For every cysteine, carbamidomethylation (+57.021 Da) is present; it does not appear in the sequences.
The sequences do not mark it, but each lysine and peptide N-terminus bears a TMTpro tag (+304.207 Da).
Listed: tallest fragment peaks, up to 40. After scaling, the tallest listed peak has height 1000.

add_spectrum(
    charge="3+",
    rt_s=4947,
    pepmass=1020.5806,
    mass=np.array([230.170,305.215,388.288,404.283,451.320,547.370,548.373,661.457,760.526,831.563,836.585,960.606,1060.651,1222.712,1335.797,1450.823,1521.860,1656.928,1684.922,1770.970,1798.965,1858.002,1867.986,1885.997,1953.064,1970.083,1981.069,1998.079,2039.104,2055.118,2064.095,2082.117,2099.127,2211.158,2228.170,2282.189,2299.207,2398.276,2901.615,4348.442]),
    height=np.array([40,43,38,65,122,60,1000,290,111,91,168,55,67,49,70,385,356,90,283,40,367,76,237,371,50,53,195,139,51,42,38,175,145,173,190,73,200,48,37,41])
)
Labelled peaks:
451.32  y(1)+
548.37  y(2)+
661.46  y(3)+
760.53  y(4)+
831.56  y(5)+
960.61  y(6)+
404.28  b(1)+
836.59  b(2)+
1222.71  b(5)+
1335.80  b(6)+
1450.82  b(7)+
1521.86  b(8)+
1684.92  b(9)+
1798.97  b(10)+
1886.00  b(11)+
1867.99  b(11)-H2O+
1981.07  b(12)-H2O+
2082.12  b(13)-H2O+
2211.16  b(14)-H2O+
2282.19  b(15)-H2O+
1656.93  a(9)+
1770.97  a(10)+
1858.00  a(11)+
305.22  intact tag
Proposed peptide: VKPECLDAYNSLTEAVLPK [confident]
Modified residues: only the fixed ones; Formula: C119[13C]21H230N26[15N]6O40S; Calculated monoisotopic mass: 3058.7194 Da; Backbone bonds with an ion: 15 of 18; Peptide ends: one end was not made by the enzyme; Residues the ladder does not order: P3-C5, L12-T13

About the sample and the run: The sample under study is from Rattus norvegicus. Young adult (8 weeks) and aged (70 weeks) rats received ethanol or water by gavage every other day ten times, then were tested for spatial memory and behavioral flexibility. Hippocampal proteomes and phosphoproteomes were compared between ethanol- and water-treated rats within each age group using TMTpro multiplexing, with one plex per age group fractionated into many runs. The sample: material: hippocampus; time: aged (70 weeks old at start); tmt mix: ethanol gavage and water gavage rats; fraction: 9. Digest: trypsin. Which instrument? Q Exactive HF.